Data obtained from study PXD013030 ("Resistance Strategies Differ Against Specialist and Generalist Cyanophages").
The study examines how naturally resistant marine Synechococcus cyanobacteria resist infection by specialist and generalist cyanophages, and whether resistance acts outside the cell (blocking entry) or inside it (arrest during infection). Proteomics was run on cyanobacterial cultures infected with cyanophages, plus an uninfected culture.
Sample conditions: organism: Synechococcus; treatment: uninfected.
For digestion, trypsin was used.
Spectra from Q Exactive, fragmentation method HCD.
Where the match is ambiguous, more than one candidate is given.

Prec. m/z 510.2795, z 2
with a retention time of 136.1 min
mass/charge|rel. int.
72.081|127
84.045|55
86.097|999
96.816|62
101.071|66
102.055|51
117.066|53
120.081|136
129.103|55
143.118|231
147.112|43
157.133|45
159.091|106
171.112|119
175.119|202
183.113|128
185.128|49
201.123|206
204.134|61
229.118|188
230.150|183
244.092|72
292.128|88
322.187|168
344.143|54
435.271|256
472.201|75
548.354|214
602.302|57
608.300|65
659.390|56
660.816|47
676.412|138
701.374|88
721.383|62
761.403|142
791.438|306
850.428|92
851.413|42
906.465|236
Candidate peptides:
- LDDQIIFR	99%
Modified residues: none | Elemental formula: C46H74N12O14 | Precursor error: -0.3 ppm | Residues whose order the peaks leave open: none
Fragment assignments: [(84.05, "Q-NH3 immonium"), (86.10, "L/I immonium"), (101.07, "Q immonium"), (120.08, "F immonium"), (175.12, "y1"), (201.12, "a2"), (229.12, "b2"), (244.09, "DQ internal"), (322.19, "y2"), (344.14, "b3"), (435.27, "y3"), (472.20, "b4"), (548.35, "y4"), (659.39, "y5-NH3"), (676.41, "y5"), (791.44, "y6"), (906.47, "y7")]